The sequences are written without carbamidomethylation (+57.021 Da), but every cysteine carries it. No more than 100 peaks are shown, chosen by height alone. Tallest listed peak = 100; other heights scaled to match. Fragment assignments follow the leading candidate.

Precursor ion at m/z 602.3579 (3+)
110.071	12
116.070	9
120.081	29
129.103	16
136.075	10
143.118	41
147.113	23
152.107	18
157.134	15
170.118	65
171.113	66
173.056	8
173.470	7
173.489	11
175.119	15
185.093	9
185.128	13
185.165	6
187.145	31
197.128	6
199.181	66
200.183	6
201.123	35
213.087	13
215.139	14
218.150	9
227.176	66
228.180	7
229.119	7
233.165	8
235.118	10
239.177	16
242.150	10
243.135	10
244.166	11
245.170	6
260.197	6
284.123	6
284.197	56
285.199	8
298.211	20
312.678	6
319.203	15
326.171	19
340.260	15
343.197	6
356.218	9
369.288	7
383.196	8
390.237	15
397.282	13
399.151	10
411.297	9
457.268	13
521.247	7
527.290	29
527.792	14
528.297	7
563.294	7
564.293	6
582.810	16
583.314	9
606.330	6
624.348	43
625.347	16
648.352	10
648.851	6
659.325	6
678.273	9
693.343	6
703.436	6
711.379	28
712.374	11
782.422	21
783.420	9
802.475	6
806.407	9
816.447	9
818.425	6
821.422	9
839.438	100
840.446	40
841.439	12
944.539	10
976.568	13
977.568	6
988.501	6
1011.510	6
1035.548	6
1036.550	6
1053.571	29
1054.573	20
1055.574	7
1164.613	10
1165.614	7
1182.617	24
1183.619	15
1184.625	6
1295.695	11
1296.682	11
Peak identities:
y9+: 839.438
int. LL-CO: 199.181
int. LL: 227.176
b2+: 171.113
b3+: 284.197
y6+: 624.348
a2+: 143.118
y9+ M+1: 840.446
y2-NH3+: 201.123
y10+: 1053.571
y5+: 527.290
y7+: 711.379
y11+: 1182.617
y1+: 147.113
y8+: 782.422
int. ALL: 298.211
y10+ M+1: 1054.573
y6+ M+1: 625.347
y11-H2O++: 582.810
y1-H2O+: 129.103
y4+: 390.237
int. AL-CO: 157.134
int. LLL: 340.260
y11+ M+1: 1183.619
int. LE-CO: 215.139
b4+: 397.282
int. LEK[hydroxyisobutyryl]: 457.268
int. AL: 185.128
imm. H: 110.071
y12+: 1295.695
int. PH: 235.118
int. LE: 243.135
y11-H2O+: 1164.613
y12++: 648.352
y11-H2O++ M+1: 583.314
int. LLE: 356.218
y2+: 218.150
int. ALLL: 411.297
int. SP: 185.093
y8+ M+1: 783.420
y9-H2O+: 821.422
y8-NH3++: 383.196
b3+ M+1: 285.199
a4+: 369.288
y10+ M+2: 1055.574
y11-H2O+ M+1: 1165.614
int. LL M+1: 228.180
y5+ M+1: 528.297
int. K[hydroxyisobutyryl]GA: 343.197
int. LL-CO M+1: 200.183
y10-NH3+: 1036.550
y12++ M+1: 648.851
y6++: 312.678
y11+ M+2: 1184.625
Possible identities:
1) VALLLLEK[hydroxyisobutyryl]GASPHATAK [fairly confident, 90%]
Chemical formula: C82H141N21O24
Precursor error: +3.3 ppm
Share of listed intensity explained: 68%
Bond coverage: 14 of 16
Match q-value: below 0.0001
Organism: Mus musculus
Order not fixed by the main ion series: V1-A2, A14-T15

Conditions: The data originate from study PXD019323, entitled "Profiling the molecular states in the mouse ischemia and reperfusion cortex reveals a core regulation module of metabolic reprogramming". The sample analysed here came from Mus musculus. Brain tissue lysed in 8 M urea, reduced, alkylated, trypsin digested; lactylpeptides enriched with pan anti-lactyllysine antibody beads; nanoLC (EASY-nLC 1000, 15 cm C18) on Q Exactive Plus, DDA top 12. Protease: trypsin. The measurements used Q Exactive Plus as the mass spectrometer and HCD for fragmentation.